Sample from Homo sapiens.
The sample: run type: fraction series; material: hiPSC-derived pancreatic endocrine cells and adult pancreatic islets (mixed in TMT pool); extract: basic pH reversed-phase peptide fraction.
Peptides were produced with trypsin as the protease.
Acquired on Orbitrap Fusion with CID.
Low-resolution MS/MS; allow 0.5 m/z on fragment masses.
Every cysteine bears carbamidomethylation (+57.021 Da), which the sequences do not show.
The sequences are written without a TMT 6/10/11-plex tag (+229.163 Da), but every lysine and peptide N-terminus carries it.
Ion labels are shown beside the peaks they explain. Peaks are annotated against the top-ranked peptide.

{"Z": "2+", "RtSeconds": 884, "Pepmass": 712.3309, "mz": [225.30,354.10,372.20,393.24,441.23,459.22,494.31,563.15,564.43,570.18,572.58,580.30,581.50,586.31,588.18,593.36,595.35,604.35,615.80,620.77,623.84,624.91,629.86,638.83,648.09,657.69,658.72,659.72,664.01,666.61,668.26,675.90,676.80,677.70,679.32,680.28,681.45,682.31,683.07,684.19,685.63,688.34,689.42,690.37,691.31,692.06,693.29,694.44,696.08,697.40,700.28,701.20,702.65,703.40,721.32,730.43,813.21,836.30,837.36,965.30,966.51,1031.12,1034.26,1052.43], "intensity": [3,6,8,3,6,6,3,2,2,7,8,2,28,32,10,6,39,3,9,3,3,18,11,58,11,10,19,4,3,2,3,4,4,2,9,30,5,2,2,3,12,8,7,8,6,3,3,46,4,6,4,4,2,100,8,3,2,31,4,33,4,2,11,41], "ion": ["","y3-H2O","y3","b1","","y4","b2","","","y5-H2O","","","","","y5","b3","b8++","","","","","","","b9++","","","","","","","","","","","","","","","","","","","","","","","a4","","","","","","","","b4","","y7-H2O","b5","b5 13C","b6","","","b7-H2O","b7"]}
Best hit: YTVQDESHSE
Assignment confidence: 0.99
PTMs: only the fixed ones
Chemical formula: C57[13C]4H91N14[15N]O24
Error: +0.5 ppm
Share of listed intensity explained: 37%
Bond coverage: 9 of 9
Protein's organism: Homo sapiens
Measured neutral mass: 1422.647 Da
Peptide ends: one end was not made by the enzyme
Stretches of unproven order: none